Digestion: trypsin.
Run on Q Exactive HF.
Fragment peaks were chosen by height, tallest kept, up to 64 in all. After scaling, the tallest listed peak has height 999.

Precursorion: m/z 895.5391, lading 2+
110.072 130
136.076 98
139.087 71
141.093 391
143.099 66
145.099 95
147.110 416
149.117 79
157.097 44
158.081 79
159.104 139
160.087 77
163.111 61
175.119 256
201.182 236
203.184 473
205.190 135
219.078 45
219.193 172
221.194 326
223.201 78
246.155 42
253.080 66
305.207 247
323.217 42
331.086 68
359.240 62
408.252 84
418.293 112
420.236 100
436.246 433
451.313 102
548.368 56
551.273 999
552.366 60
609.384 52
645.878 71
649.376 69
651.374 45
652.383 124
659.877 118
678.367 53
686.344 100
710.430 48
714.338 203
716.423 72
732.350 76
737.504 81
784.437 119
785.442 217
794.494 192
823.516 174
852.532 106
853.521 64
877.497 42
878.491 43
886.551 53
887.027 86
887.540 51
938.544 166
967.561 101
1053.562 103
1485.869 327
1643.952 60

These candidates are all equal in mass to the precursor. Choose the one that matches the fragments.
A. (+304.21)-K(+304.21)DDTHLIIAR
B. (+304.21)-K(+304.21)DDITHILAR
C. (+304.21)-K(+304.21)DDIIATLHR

The answer is (+304.21)-K(+304.21)DDITHILAR, option B.

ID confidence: almost certain
Peak annotations:
| m/z | ion |
|---|---|
| 175.119 | y1 |
| 823.516 | y7 |
| 938.544 | y8 |
| 110.072 | imm H |
| 659.877 | b6^2+ |
| 852.532 | b2 |
| 1053.562 | y9 |
| 967.561 | b3 |
| 887.027 | precursor-NH3^2+ |
| 737.504 | b1 |
| 716.423 | b7^2+ |
| 359.240 | y3 |
| 886.551 | precursor-H2O^2+ |
| 609.384 | y5 |
| 710.430 | y6 |
| 651.374 | b6-NH3^2+ |
| 246.155 | y2 |